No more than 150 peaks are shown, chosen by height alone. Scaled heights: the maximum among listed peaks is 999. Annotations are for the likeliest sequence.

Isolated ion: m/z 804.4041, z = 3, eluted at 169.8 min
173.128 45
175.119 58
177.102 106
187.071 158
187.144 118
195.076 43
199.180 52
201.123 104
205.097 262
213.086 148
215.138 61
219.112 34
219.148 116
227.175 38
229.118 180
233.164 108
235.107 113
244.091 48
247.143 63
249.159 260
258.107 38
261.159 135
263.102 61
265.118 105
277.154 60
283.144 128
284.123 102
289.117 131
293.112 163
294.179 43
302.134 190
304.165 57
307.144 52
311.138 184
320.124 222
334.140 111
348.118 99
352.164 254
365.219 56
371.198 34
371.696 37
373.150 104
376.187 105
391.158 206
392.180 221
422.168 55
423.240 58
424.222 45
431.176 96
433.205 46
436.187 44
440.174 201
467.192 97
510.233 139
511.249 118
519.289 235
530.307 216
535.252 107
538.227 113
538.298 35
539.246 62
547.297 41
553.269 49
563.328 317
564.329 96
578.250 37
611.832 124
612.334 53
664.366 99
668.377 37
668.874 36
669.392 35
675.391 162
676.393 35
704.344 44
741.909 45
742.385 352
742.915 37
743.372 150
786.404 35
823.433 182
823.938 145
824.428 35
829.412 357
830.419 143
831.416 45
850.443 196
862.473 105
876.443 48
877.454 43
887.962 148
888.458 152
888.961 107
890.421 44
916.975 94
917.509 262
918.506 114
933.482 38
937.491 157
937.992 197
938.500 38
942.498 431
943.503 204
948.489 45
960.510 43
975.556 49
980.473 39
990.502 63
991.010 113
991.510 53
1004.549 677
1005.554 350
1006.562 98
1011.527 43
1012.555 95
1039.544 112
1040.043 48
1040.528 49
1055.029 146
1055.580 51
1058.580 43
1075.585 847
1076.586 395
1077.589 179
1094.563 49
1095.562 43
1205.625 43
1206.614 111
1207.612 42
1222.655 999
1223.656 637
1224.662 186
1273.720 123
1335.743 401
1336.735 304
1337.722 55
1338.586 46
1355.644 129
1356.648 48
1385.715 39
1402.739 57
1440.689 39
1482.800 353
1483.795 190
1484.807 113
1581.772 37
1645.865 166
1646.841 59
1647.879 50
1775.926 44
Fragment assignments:
y2 +FK 294.179
y3 +A 365.219
y5 +PG 519.289
y6 +R 675.391
y8 +IE 917.509
y9 +S 1004.549
y10 +A 1075.585
y10++ 538.298
y11 +F 1222.655
y11++ 611.832
y12 +L 1335.743
y12++ 668.377
y13 +F 1482.800
y13++ 741.909
y14 +Y 1645.865
y14++ 823.433
y15++ +E 887.962
y16++ +V 937.491
y18++ +GF 1039.544
y19+++ +F 742.385
b2 +AD 187.071
b3 +F 334.140
b4 +G 391.158
b5 +F 538.227
y2-NH3 277.154
y11-NH3 1205.625
b4-H2O 373.150
a5 510.233
internal-GFV 304.165
internal-DFG 320.124
internal-FGF 352.164
internal-FVE 376.187
internal-VEY 392.180
internal-YFL 424.222
internal-GFVE 433.205
internal-DFGF 467.192
internal-FVEY 539.246
y11++ isotope 612.334
y12++ isotope 668.874
y6 isotope 676.393
y14++ isotope 823.938
y15++ isotope 888.458
y15++ 2nd isotope 888.961
y8 isotope 918.506
y16++ isotope 937.992
y16++ 2nd isotope 938.500
y9 isotope 1005.554
y9 2nd isotope 1006.562
y18++ isotope 1040.043
y10 isotope 1076.586
y10 2nd isotope 1077.589
y11 isotope 1223.656
y11 2nd isotope 1224.662
y12 isotope 1336.735
y13 isotope 1483.795
y13 2nd isotope 1484.807
Peptide: ADFGFVEYFLFASIERPGAFK (confidence 99%)
Mods: none | Formula: C118H163N25O30 | Precursor mass error: -3.9 ppm | Matched intensity: 55% | Cleavages seen: 16 of 20 | Protein's organism: Saccharomyces cerevisiae | Stretches of unproven order: A1-D2, I14-E15, P17-G18, F20-K21

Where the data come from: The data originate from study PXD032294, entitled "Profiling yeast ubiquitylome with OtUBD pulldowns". Sample species: Saccharomyces cerevisiae. Recorded for this sample: material: whole cell lysate, affinity pulldown eluate; medium: YPD; time: mid-exponential phase. Digestion enzyme: trypsin. For these measurements the instrument was Q Exactive.